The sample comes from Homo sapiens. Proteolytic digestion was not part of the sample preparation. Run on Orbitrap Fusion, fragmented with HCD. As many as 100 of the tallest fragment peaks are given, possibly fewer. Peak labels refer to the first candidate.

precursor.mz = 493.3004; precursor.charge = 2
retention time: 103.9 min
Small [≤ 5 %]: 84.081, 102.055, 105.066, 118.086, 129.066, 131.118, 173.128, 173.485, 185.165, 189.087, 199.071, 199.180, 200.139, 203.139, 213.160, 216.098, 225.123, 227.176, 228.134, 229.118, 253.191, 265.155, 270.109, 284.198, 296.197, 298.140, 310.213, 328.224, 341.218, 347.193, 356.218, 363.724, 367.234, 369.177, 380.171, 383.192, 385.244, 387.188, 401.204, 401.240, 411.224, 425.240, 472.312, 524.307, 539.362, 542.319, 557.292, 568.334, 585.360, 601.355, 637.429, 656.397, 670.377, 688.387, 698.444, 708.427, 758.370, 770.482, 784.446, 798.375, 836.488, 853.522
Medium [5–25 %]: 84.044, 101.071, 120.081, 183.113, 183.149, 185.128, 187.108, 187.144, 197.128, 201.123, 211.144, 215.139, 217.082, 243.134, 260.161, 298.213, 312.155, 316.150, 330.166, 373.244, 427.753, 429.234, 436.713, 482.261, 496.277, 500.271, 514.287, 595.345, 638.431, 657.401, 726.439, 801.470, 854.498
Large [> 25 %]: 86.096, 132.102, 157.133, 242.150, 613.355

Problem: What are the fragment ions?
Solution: y1 = 132.102, y2 = 260.161, y3 = 373.244, y4 = 472.312, y5 = 601.355, y6 = 688.387, y7 = 801.470, b2 = 185.128, b3 = 298.213, b4 = 385.244, b5 = 514.287, b6 = 613.355, b7 = 726.439, b8 = 854.498, y2-H2O = 242.150, y2-NH3 = 243.134, y3-NH3 = 356.218, y6-H2O = 670.377, y7-NH3 = 784.446, b4-H2O = 367.234, b5-H2O = 496.277, b6-H2O = 595.345, b7-H2O = 708.427, b8-H2O = 836.488, a2 = 157.133, a6 = 585.360, a7 = 698.444, int LS-CO = 173.128, int LS-H2O = 183.113, int VI-CO = 185.165, int SE-CO = 189.087, int SE-H2O = 199.071, int LL-CO = 199.180, int LS = 201.123, int VI = 213.160, int SE = 217.082, int LL = 227.176, int EV = 229.118, int SEV-H2O = 298.140, int LSE-H2O = 312.155, int SEV = 316.150, int LSE = 330.166, int VIQ = 341.218, int LSEV = 429.234, E-H2O immonium = 84.044, L/I immonium = 86.096, Q immonium = 101.071, E immonium = 102.055

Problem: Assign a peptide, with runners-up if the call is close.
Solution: ALLSEVIQL
Confidence: 0.99
Further peaks fit a co-eluting peptide: TLLPLVSQI, charge 2, m/z 492.31; its peaks: b2 = 215.139, b3 = 328.224, y3 = 347.193, b6 = 637.429, y6 = 656.397